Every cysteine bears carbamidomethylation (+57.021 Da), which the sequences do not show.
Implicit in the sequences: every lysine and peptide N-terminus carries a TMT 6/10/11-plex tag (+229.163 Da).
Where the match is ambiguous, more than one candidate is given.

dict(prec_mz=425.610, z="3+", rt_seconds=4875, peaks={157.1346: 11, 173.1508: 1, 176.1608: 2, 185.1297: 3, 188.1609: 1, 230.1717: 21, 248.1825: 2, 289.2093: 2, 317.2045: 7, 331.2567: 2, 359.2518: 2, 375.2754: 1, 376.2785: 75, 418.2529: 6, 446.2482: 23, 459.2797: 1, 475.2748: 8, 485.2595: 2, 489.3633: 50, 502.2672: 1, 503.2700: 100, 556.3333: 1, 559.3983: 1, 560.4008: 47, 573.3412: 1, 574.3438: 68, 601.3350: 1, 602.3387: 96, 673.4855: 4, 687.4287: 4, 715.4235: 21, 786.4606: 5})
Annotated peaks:
m/z 376.2785: y1 +K
m/z 489.3633: y2 +L
m/z 560.4008: y3 +A
m/z 673.4855: y4 +I
m/z 317.2045: b1 +S
m/z 446.2482: b2 +E
m/z 503.2700: b3 +G
m/z 602.3387: b4 +V
m/z 715.4235: b5 +I
m/z 786.4606: b6 +A
m/z 359.2518: y1-NH3
m/z 485.2595: b3-H2O
m/z 289.2093: a1
m/z 418.2529: a2
m/z 475.2748: a3
m/z 574.3438: a4
m/z 687.4287: a5
m/z 157.1346: internal IA-CO
m/z 185.1297: internal IA
m/z 230.1717: intact tag
Likeliest peptide: SEGVIALK
How sure: very strong, 99%
Chemical formula: C52[13C]8H105N11[15N]2O16
Calculated monoisotopic mass: 1273.8011 Da
Backbone bonds with an ion: 7 of 7
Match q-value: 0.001
Source protein: 4-hydroxy-3-methylbut-2-enyl diphosphate reductase (ispH, B8G2Q3)
Protein's organism: Desulfitobacterium hafniense
Precursor neutral mass: 1273.808 Da

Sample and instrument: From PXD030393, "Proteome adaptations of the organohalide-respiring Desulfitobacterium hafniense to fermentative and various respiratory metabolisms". Organism: Desulfitobacterium hafniense DCB-2. Recorded for this sample: strain: DCB-2; material: cells; extract: OFF-Gel peptide fraction; fraction: 07. Proteins were cut into peptides with trypsin. Note that the data were acquired on Orbitrap Fusion Lumos with HCD fragmentation.